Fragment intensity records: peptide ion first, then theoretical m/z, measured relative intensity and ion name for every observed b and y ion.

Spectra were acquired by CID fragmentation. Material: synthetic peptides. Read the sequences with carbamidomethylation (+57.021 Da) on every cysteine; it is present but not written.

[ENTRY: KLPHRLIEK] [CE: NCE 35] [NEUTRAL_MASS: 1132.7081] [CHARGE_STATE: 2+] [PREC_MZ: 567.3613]
ProductMz|I(rel)|Ion
446.772|100|y7 2+
503.314|54|y8 2+
892.536|42|y7
494.309|19|b8 2+
987.610|8|b8
1005.620|7|y8
858.567|6|b7
242.186|4|b2
276.155|4|y2
502.324|4|y4
658.425|4|y5
745.483|4|b6
398.245|3|y6 2+
476.298|3|b4
795.484|3|y6
373.245|2|b6 2+
389.239|2|y3
429.787|2|b7 2+
END

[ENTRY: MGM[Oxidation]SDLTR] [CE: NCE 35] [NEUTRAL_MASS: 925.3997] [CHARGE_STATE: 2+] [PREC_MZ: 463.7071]
ProductMz|I(rel)|Ion
795.367|100|y7
591.310|96|y5
369.676|46|y6 2+
389.251|40|y3
738.345|37|y6
423.137|29|b4
504.278|23|y4
276.167|19|y2
398.187|17|y7 2+
538.164|16|b5
336.105|15|b3
175.119|10|y1
189.069|10|b2
651.248|7|b6
752.295|5|b7
END

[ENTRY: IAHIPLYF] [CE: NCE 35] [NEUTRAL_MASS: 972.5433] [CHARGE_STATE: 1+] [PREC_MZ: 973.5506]
ProductMz|I(rel)|Ion
808.472|100|b7
435.271|84|b4
322.187|54|b3
539.286|48|y4
789.429|16|y6
645.408|14|b6
652.370|10|y5
329.150|7|y2
532.324|2|b5
860.466|1|y7
END

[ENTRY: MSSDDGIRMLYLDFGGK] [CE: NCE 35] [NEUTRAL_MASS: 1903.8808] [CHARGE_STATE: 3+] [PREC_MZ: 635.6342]
ProductMz|I(rel)|Ion
887.427|100|y16 2+
843.911|91|y15 2+
742.882|18|y13 2+
800.395|18|y14 2+
685.368|15|y12 2+
408.224|13|y4
799.398|11|y7
219.080|5|b2
523.251|5|y5
553.752|5|b10 2+
749.339|5|b13 2+
600.316|4|y10 2+
879.895|4|b16 2+
536.166|3|b5
656.858|3|y11 2+
400.203|2|y7 2+
421.139|2|b4
862.372|2|b8
431.690|1|b8 2+
497.210|1|b9 2+
822.873|1|b14 2+
851.384|1|b15 2+
1106.497|1|b10
END

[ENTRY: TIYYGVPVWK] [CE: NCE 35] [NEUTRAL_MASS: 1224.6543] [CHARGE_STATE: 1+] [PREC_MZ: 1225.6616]
ProductMz|I(rel)|Ion
529.313|100|y4
1011.530|17|y8
685.403|11|y6
848.466|8|y7
1079.556|5|b9
697.356|4|b6
628.382|3|y5
794.408|3|b7
893.477|3|b8
432.261|1|y3
END

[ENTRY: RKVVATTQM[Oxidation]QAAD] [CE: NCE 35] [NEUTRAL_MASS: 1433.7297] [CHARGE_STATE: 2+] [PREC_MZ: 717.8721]
ProductMz|I(rel)|Ion
651.353|100|b12 2+
615.835|49|b11 2+
554.377|23|b5
483.340|20|b4
884.531|18|b8
516.287|12|b9 2+
655.425|11|b6
580.316|10|b10 2+
881.367|10|y8
1031.567|9|b9
952.404|8|y9
384.272|7|b3
551.213|7|y5
1051.472|6|y10
756.473|5|b7
780.319|5|y7
679.272|4|y6
639.822|3|y12 2+
285.203|2|b2
276.119|1|y3
404.178|1|y4
END

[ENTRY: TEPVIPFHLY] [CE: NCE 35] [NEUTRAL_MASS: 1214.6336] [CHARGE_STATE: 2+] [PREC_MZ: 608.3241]
ProductMz|I(rel)|Ion
493.279|100|y8 2+
676.345|18|y5
985.551|14|y8
540.303|12|b5
427.219|9|b4
517.787|9|b9 2+
231.098|5|b2
789.429|5|y6
461.245|3|b8 2+
182.081|2|y1
295.165|2|y2
579.293|2|y4
921.483|2|b8
1034.567|2|b9
888.498|1|y7
END

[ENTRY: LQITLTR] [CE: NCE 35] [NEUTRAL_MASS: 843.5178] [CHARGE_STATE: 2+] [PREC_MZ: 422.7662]
ProductMz|I(rel)|Ion
603.382|100|y5
242.150|53|b2
490.298|32|y4
355.234|13|b3
276.167|4|y2
366.224|4|y6 2+
389.251|4|y3
456.282|2|b4
731.441|2|y6
END

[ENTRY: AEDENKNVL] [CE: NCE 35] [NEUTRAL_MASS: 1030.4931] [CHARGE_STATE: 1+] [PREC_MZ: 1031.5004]
ProductMz|I(rel)|Ion
900.406|100|b8
801.337|29|b7
687.294|12|b6
559.199|10|b5
831.421|10|y7
587.351|7|y5
716.394|7|y6
473.308|4|y4
445.157|2|b4
END

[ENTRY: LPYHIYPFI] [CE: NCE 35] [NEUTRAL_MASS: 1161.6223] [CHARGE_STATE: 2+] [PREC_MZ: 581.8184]
ProductMz|I(rel)|Ion
787.414|100|b6
516.271|76|b8 2+
376.223|72|y3
1031.535|35|b8
442.737|24|b7 2+
539.286|24|y4
624.350|21|b5
525.276|12|y8 2+
279.170|9|y2
884.466|6|b7
511.266|4|b4
952.493|2|y7
1049.546|2|y8
END